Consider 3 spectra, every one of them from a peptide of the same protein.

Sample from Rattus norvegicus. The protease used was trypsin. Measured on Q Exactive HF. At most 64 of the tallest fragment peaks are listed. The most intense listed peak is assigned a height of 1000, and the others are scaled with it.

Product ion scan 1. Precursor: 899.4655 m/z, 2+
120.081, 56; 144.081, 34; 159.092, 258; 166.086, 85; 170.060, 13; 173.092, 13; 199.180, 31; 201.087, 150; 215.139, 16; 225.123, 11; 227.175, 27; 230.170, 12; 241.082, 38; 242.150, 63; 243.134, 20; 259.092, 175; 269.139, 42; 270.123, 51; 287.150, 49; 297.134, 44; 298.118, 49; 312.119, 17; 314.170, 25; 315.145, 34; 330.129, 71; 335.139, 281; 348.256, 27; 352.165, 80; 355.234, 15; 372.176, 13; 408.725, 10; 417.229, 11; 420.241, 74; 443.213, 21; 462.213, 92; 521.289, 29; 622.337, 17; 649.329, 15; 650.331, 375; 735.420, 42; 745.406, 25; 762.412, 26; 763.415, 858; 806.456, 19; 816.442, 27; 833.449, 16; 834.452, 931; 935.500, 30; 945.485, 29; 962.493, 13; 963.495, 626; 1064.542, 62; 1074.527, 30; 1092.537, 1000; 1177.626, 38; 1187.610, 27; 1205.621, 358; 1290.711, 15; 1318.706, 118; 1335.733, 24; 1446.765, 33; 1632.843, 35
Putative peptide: (tmtpro)-DTELAEELLQWF (high)
Annotated peaks: 120.081 -> immonium F | 159.092 -> immonium W | 166.086 -> y1 | 173.092 -> internal AE-CO | 199.180 -> internal LL-CO | 201.087 -> internal AE | 215.139 -> internal EL-CO | 225.123 -> internal EL-H2O | 227.175 -> internal LL | 241.082 -> internal EE-H2O | 242.150 -> internal LQ | 243.134 -> internal EL | 259.092 -> internal EE | 287.150 -> internal QW-CO | 312.119 -> internal AEE-H2O | 314.170 -> internal ELA | 315.145 -> internal QW | 330.129 -> internal AEE | 352.165 -> y2 | 355.234 -> internal LLQ | 372.176 -> internal EEL | 420.241 -> b1 | 443.213 -> internal ELAE | 462.213 -> y3-H2O | 521.289 -> b2 | 622.337 -> a3 | 650.331 -> b3 | 735.420 -> a4 | 745.406 -> b4-H2O | 763.415 -> b4 | 806.456 -> a5 | 816.442 -> b5-H2O | 834.452 -> b5 | 935.500 -> a6 | 945.485 -> b6-H2O | 963.495 -> b6 | 1064.542 -> a7 | 1074.527 -> b7-H2O | 1092.537 -> b7 | 1177.626 -> a8 | 1187.610 -> b8-H2O | 1205.621 -> b8 | 1290.711 -> a9 | 1318.706 -> b9 | 1446.765 -> b10 | 1632.843 -> b11

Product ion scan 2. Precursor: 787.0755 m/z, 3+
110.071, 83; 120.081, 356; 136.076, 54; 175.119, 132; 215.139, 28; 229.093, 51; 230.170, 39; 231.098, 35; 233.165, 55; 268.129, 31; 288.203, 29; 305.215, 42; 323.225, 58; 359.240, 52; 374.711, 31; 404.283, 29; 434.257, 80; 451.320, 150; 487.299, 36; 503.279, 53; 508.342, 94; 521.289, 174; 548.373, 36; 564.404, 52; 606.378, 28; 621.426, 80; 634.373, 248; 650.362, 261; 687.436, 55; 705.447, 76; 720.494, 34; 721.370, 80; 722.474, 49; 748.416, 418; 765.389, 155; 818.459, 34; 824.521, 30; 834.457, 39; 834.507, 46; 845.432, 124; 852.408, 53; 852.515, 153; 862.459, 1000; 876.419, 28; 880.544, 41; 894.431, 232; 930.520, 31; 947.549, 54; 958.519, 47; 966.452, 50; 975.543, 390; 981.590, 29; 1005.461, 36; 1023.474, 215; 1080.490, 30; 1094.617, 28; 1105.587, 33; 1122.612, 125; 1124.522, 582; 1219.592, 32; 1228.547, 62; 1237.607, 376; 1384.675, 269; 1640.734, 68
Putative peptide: (tmtpro)-ESLNNLFITEEDYQALR (high)
Annotated peaks: 120.081 -> immonium F | 136.076 -> immonium Y | 175.119 -> y1 | 215.139 -> internal IT | 229.093 -> internal NN | 231.098 -> internal TE | 288.203 -> y2 | 305.215 -> intact tag | 359.240 -> y3 | 434.257 -> b1 | 487.299 -> y4 | 503.279 -> b2-H2O | 521.289 -> b2 | 606.378 -> a3 | 634.373 -> b3 | 650.362 -> y5 | 748.416 -> b4 | 765.389 -> y6 | 845.432 -> b5-NH3 | 862.459 -> b5 | 876.419 -> y7-H2O | 894.431 -> y7 | 947.549 -> a6 | 958.519 -> b6-NH3 | 975.543 -> b6 | 1005.461 -> y8-H2O | 1023.474 -> y8 | 1094.617 -> a7 | 1105.587 -> b7-NH3 | 1122.612 -> b7 | 1124.522 -> y9 | 1219.592 -> y10-H2O | 1237.607 -> y10 | 1384.675 -> y11

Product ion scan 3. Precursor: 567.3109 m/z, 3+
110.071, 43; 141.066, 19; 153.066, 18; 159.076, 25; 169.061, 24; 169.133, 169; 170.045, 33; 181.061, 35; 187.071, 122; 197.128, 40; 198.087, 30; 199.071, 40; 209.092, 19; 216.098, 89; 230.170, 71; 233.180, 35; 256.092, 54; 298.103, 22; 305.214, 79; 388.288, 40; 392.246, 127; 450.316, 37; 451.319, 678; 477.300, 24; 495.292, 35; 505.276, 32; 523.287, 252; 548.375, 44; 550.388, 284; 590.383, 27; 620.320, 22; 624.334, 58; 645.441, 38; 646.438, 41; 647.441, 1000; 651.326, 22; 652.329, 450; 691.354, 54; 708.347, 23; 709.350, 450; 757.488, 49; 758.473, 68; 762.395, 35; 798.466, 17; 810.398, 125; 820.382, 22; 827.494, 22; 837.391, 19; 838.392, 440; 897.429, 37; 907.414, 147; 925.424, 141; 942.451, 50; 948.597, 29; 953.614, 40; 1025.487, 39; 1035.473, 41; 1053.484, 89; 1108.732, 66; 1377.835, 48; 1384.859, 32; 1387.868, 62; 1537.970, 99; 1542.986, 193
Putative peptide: (tmtpro)-SMEGESQPVK(tmtpro) (high)
Annotated peaks: 159.076 -> internal EG-CO | 169.061 -> internal EG-H2O | 169.133 -> internal PV-CO | 187.071 -> internal EG | 197.128 -> internal PV | 198.087 -> internal SQ-H2O | 216.098 -> internal SQ | 305.214 -> intact tag | 392.246 -> b1 | 451.319 -> y1 | 495.292 -> a2 | 505.276 -> b2-H2O | 523.287 -> b2 | 550.388 -> y2 | 624.334 -> a3 | 647.441 -> y3 | 652.329 -> b3 | 709.350 -> b4 | 757.488 -> y4-H2O | 758.473 -> y4-NH3 | 810.398 -> a5 | 820.382 -> b5-H2O | 838.392 -> b5 | 897.429 -> a6 | 907.414 -> b6-H2O | 925.424 -> b6 | 1025.487 -> a7 | 1035.473 -> b7-H2O | 1053.484 -> b7

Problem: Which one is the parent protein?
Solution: Clathrin heavy chain 1 (Cltc, P11442).